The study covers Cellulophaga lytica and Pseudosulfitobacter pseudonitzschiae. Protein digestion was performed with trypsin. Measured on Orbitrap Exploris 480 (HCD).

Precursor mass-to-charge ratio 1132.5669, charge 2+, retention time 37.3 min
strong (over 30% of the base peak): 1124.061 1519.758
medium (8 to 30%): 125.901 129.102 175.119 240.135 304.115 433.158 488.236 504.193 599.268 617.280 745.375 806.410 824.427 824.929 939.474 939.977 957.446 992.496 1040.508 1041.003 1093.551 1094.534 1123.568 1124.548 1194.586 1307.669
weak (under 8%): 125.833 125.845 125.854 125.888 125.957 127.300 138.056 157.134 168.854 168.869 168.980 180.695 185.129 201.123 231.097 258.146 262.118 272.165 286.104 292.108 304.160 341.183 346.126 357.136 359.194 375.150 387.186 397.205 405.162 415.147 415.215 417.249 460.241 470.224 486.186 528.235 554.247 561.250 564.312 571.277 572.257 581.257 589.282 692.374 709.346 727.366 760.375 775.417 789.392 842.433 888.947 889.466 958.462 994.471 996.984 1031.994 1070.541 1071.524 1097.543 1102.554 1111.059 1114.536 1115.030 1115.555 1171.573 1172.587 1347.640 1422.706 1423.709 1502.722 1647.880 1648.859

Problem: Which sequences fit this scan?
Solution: ALSDTEKPDLTTWNQFLER
Probability: 99%
Also possible: none

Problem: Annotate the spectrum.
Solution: 175.119 [y1] | 304.160 [y2] | 417.249 [y3] | 564.312 [y4] | 692.374 [y5] | 806.410 [y6] | 992.496 [y7] | 1093.551 [y8] | 1194.586 [y9] | 1307.669 [y10] | 1422.706 [y11] | 1519.758 [y12] | 760.375 [y12²⁺] | 1647.880 [y13] | 824.427 [y13²⁺] | 888.947 [y14²⁺] | 939.474 [y15²⁺] | 996.984 [y16²⁺] | 1040.508 [y17²⁺] | 185.129 [b2] | 272.165 [b3] | 387.186 [b4] | 488.236 [b5] | 617.280 [b6] | 745.375 [b7] | 842.433 [b8] | 957.446 [b9] | 1070.541 [b10] | 1171.573 [b11] | 789.392 [y6-NH3] | 589.282 [y9-NH3²⁺] | 1502.722 [y12-NH3] | 1031.994 [y17-NH3²⁺] | 470.224 [b5-H2O] | 599.268 [b6-H2O] | 727.366 [b7-H2O] | 157.134 [a2] | 359.194 [a4] | 460.241 [a5] | 1123.568 [precursor-H2O²⁺] | 1124.061 [precursor-NH3²⁺] | 201.123 [internal LS] | 231.097 [internal TE] | 240.135 [internal EK-H2O] | 258.146 [internal EK] | 286.104 [internal SDT-H2O] | 304.115 [internal SDT] | 341.183 [internal KPD] | 346.126 [internal DTE] | 433.158 [internal SDTE] | 824.929 [y13²⁺ 13C] | 939.977 [y15²⁺ 13C] | 1041.003 [y17²⁺ 13C] | 1423.709 [y11 13C]

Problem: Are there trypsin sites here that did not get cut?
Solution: There are none.

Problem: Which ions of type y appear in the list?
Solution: y1, y2, y3, y4, y5, y6, y7, y8, y9, y10, y11, y12, y13, y14, y15, y16 and y17.